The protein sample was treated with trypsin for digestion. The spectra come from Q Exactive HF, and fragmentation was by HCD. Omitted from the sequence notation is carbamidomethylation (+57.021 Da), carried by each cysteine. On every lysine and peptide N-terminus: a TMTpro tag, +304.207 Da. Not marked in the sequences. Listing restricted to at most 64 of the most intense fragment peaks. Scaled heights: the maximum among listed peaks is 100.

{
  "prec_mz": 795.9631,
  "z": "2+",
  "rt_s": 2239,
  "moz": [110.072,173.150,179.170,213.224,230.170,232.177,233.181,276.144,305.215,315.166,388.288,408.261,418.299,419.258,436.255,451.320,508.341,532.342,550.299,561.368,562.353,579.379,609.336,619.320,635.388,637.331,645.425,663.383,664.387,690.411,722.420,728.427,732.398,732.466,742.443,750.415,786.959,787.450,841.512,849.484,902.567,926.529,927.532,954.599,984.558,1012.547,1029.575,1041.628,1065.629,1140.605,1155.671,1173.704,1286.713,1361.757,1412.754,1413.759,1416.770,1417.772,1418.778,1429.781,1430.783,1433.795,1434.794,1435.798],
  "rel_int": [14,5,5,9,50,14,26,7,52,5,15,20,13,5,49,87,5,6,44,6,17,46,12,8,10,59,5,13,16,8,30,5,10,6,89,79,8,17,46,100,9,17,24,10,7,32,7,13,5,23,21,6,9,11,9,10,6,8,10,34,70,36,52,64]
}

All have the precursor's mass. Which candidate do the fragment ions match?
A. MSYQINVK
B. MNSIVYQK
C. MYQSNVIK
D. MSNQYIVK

Best fit: B

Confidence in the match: 99%
Marked peaks: 305.215 whole tag, 315.166 internal NSI, 408.261 a1, 436.255 b1, 451.320 y1, 550.299 b2, 561.368 y2-H2O, 562.353 y2-NH3, 579.379 y2, 609.336 a3, 619.320 b3-H2O, 637.331 b3, 722.420 a4, 732.398 b4-H2O, 742.443 y3, 750.415 b4, 786.959 precursor-H2O^2, 787.450 precursor-NH3^2, 841.512 y4, 849.484 b5, 954.599 y5, 984.558 a6, 1012.547 b6, 1041.628 y6, 1140.605 b7, 1155.671 y7